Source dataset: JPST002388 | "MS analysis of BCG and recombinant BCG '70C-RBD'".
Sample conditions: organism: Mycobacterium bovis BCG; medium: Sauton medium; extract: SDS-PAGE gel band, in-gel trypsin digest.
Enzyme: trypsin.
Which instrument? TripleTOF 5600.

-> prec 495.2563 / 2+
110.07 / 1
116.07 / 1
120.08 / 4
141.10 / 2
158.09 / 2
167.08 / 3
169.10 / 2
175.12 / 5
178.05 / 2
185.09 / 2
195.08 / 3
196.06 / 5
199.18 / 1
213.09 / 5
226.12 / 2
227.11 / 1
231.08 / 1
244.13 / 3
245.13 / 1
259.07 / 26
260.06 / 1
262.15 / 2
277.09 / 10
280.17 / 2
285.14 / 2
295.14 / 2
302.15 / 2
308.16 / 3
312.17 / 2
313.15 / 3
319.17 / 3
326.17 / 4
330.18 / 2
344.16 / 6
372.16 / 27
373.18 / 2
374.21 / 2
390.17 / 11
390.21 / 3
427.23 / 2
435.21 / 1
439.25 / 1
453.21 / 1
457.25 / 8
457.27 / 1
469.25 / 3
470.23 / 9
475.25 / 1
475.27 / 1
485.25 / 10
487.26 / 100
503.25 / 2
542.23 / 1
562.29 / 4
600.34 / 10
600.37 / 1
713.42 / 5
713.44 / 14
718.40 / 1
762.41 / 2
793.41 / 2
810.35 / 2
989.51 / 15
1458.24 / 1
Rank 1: EM[Oxidation]LIPAGSR, probability 0.99
Calculated monoisotopic mass: 988.5012 Da; Mass error: -3.1 ppm; Intensity explained: 78%; Neutral mass: 988.498 Da; Residues whose order the peaks leave open: E1-M2
Labelled peaks: 141.10 internal PA-CO, 158.09 y(1)-NH3+, 169.10 internal PA, 175.12 y(1)+, 213.09 b(2)-CH4SO+, 226.12 internal PAG, 244.13 y(5)++, 245.13 y(2)-NH3+, 259.07 b(2)-H2O+, 262.15 y(2)+, 277.09 b(2)+, 302.15 y(3)-NH3+, 313.15 internal PAGS, 319.17 y(3)+, 326.17 b(3)-CH4SO+, 372.16 b(3)-H2O+, 373.18 y(4)-NH3+, 374.21 internal M[Oxidation]LI, 390.17 b(3)+, 390.21 y(4)+, 439.25 b(4)-CH4SO+, 469.25 y(5)-H2O+, 470.23 y(5)-NH3+, 485.25 b(4)-H2O+, 487.26 y(5)+, 503.25 b(4)+, 600.34 y(6)+, 713.44 y(7)+, 989.51 precursor+